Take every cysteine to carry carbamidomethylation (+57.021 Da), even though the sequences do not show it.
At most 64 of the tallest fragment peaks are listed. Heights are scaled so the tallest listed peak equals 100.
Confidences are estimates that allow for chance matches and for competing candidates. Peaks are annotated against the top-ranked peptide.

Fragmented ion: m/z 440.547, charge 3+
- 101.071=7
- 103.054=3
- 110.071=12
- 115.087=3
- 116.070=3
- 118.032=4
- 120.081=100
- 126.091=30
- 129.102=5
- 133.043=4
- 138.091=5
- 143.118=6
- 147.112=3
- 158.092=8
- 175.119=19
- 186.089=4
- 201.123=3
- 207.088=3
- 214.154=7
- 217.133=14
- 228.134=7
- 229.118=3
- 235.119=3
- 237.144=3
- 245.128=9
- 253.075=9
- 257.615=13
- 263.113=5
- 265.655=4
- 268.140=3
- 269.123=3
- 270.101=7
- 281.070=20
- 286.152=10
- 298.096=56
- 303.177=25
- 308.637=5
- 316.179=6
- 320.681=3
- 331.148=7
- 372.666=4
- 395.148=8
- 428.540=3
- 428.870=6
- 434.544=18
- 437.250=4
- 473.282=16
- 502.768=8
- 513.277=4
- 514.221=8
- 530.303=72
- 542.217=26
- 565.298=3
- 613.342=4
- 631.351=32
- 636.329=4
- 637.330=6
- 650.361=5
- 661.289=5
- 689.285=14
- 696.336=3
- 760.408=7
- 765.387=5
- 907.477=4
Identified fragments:
175.119	y1
303.177	y2
473.282	y3
237.144	y3++
530.303	y4
265.655	y4++
631.351	y5
316.179	y5++
298.096	b2
395.148	b3
542.217	b4
689.285	b5
158.092	y1-NH3
286.152	y2-NH3
513.277	y4-NH3
613.342	y5-H2O
760.408	y6-H2O
907.477	y7-H2O
502.768	y8-H2O++
133.043	a1
270.101	a2
514.221	a4
661.289	a5
434.544	precursor-H2O+++
217.133	int(PF-CO)
228.134	int(GK[+42.0106])
235.119	int(HP)
245.128	int(PF)
101.071	immonium Q
110.071	immonium H
120.081	immonium F
126.091	immonium K(ac)-NH3
143.118	immonium K(ac)
ID: CHPFFTGK[+42.0106]QR
Match probability: 0.90
Theoretical neutral mass: 1318.6241 Da
Matched intensity: 78%
Cleavages seen: 8 of 9
Order taken from the database: C1-H2

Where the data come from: Peptides were generated by digestion with trypsin. Acquired with HCD fragmentation.